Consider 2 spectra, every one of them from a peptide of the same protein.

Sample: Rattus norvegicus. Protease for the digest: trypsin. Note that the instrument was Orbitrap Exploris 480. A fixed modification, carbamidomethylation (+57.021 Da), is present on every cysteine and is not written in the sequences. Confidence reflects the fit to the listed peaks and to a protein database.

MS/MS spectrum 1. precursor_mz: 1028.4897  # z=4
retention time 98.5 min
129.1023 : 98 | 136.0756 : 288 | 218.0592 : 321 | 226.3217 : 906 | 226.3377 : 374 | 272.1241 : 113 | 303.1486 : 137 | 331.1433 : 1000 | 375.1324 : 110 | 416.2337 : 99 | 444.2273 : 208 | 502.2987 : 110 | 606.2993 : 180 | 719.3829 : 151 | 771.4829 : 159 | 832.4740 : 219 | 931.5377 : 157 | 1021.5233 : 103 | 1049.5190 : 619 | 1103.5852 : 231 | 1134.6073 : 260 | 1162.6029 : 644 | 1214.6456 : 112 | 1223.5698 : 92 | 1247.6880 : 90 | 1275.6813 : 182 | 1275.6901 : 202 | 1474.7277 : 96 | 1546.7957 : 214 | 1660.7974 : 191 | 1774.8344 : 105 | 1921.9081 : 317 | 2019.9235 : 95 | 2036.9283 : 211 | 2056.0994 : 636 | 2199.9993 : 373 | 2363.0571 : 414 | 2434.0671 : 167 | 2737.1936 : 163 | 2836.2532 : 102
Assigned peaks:
y4+	502.2987
y6+ +RI	771.4829
y10+	1214.6456
y12+ +ME	1474.7277
y14+ +GE	1660.7974
y15+ +N	1774.8344
y16+ +F	1921.9081
y17+ +D	2036.9283
y18+ +Y	2199.9993
y19+ +Y	2363.0571
y23+	2737.1936
y24+ +V	2836.2532
b2+ +CG	218.0592
b3+ +L	331.1433
b4+ +L	444.2273
b10+	1049.5190
b11+ +L	1162.6029
b12+ +L	1275.6901
b15+ +VGD	1546.7957
y1-H2O+	129.1023
y17-NH3+	2019.9235
a3+	303.1486
a4+	416.2337
a10+	1021.5233
a11+	1134.6073
a12+	1247.6880
VGD internal	272.1241
GDMA internal	375.1324
PVSHNA internal	606.2993
Y immonium	136.0756
Potential peptides:
1. CGLLPVSHNALLVGDMAYYDFNGEMEQEADRINLQK (99%)

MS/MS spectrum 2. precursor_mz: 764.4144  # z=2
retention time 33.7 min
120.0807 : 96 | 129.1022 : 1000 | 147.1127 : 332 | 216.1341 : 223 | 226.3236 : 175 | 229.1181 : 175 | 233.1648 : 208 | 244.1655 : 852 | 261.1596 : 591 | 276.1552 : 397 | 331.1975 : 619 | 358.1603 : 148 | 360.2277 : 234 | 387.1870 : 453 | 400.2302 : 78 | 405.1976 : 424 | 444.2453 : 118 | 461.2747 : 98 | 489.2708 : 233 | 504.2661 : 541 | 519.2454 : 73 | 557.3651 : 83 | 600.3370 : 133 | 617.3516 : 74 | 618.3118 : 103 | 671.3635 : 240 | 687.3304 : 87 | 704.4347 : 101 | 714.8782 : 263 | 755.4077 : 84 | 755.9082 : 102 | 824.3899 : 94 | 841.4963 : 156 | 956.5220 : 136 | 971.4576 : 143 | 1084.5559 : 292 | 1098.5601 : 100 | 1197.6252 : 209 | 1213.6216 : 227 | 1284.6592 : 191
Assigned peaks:
y1+ +K	147.1127
y2+ +P	244.1655
y3+ +S	331.1975
y5+ +LI	557.3651
y6+ +F	704.4347
y7+ +H	841.4963
y8+ +D	956.5220
y10+ +EQ	1213.6216
y11++ +K	671.3635
y12++ +S	714.8782
b4+	444.2453
b6+ +QD	687.3304
b7+ +H	824.3899
b8+ +F	971.4576
b10+ +LI	1197.6252
b11+ +S	1284.6592
y1-H2O+	129.1022
precursor-H2O++	755.4077
SK internal	216.1341
FL-CO internal	233.1648
FL internal	261.1596
FLIS internal	461.2747
F immonium	120.0807
precursor-H2O++ 13C	755.9082
Potential peptides:
1. VSKEQDHFLISPK (99%)

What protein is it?
Beta-adducin (Add2, Q05764).

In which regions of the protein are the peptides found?
VSKEQDHFLISPK (161-173), CGLLPVSHNALLVGDMAYYDFNGEMEQEADRINLQK (241-276).

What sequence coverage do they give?
Covered: 49 of 725 residues = 7%.